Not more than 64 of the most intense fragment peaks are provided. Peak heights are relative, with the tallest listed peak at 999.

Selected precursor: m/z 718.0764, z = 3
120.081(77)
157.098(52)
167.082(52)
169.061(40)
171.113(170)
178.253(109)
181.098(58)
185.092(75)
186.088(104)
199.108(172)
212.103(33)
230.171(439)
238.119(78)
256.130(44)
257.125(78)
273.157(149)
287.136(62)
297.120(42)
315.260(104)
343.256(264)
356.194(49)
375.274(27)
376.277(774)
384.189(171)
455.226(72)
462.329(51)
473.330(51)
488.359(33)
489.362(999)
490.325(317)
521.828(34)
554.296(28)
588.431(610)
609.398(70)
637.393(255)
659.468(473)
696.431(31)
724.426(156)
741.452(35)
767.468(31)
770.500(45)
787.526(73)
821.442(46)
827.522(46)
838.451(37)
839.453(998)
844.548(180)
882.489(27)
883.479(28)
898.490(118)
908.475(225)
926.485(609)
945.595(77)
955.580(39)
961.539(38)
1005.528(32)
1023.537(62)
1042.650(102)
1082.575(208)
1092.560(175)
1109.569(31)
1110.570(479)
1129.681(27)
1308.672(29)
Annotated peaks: y_1 376.277; y_2 489.362; y_3 588.431; y_4 659.468; y_5 787.526; y_6 844.548; y_7 945.595; y_8 1042.650; y_8²⁺ 521.828; y_9 1129.681; b_1 343.256; b_2 490.325; b_3 637.393; b_4 724.426; b_5 839.453; b_6 926.485; b_7 1023.537; b_8 1110.570; b_10 1308.672; y_5-NH3 770.500; y_6-NH3 827.522; b_5-H2O 821.442; b_6-H2O 908.475; b_7-H2O 1005.528; b_8-H2O 1092.560; a_1 315.260; a_2 462.329; a_3 609.398; a_4 696.431; a_6 898.490; a_8 1082.575; internal-SP-CO 157.098; internal-SP-H2O 167.082; internal-AV 171.113; internal-PT-H2O 181.098; internal-SP 185.092; internal-GQ 186.088; internal-PT 199.108; internal-PTG-H2O 238.119; internal-PTG 256.130; internal-GQA 257.125; internal-TGQ 287.136; internal-GQAV 356.194; internal-PTGQ 384.189; internal-PTGQA 455.226; internal-PTGQAV 554.296; Imm-F 120.081; tag ion 230.171
Call: [+229.1629]-LFFSDSPSPTGQAVIK[+229.1629]
Reliability: almost certain
Close rivals: none
Precursor mass error: +4.3 ppm
Share of listed intensity explained: 93%
Cleavages seen: 15 of 15
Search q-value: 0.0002
From protein: Flagellar protein FliL (Dhaf_4144, B8FTR0)
Taxon: Desulfitobacterium hafniense
Stretches of unproven order: none

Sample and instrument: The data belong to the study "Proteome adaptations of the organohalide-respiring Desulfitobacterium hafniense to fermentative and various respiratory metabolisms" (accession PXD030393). The origin of the sample is Desulfitobacterium hafniense DCB-2. Experimental condition: strain: DCB-2; material: cells; extract: OFF-Gel peptide fraction; fraction: 02. The protease used was trypsin. Mass spectrometer Orbitrap Fusion Lumos, fragmentation HCD.